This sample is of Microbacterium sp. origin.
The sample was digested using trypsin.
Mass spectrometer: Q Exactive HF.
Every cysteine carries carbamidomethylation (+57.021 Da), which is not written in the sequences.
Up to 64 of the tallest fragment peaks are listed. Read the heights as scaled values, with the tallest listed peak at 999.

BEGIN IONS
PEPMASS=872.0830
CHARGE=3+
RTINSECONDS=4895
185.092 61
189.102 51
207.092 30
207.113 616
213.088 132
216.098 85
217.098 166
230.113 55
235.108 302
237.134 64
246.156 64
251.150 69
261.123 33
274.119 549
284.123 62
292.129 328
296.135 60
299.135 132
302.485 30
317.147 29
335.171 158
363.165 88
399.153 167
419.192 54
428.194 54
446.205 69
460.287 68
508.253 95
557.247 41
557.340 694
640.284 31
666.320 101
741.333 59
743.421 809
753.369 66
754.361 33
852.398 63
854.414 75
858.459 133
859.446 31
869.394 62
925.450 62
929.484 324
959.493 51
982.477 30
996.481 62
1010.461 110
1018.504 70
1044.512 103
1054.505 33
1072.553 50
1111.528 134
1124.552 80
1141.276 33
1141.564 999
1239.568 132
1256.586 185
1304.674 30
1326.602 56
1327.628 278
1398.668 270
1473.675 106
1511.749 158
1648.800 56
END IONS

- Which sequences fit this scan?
  FSGATGTWSAHLAADPDADWPTIAR
ID confidence: confident

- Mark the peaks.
  246.156 y2; 460.287 y4; 557.340 y5; 743.421 y6; 929.484 y8; 1044.512 y9; 1141.564 y10; 1256.586 y11; 1327.628 y12; 1398.668 y13; 1511.749 y14; 1648.800 y15; 235.108 b2; 292.129 b3; 363.165 b4; 1473.675 b15; 1239.568 y11-NH3; 217.098 b2-H2O; 274.119 b3-H2O; 446.205 b5-H2O; 207.113 a2; 335.171 a4; 185.092 int DP-CO; 213.088 int DP; 216.098 int SGA; 230.113 int GAT; 251.150 int HL; 284.123 int ADP; 296.135 int SAH; 317.147 int SGAT; 399.153 int ADPD

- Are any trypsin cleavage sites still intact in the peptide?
  Missed cleavages: none.

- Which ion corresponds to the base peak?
  The signal at m/z 1141.564 is annotated y10: the last 10 residues (PDADWPTIAR), charge 1+.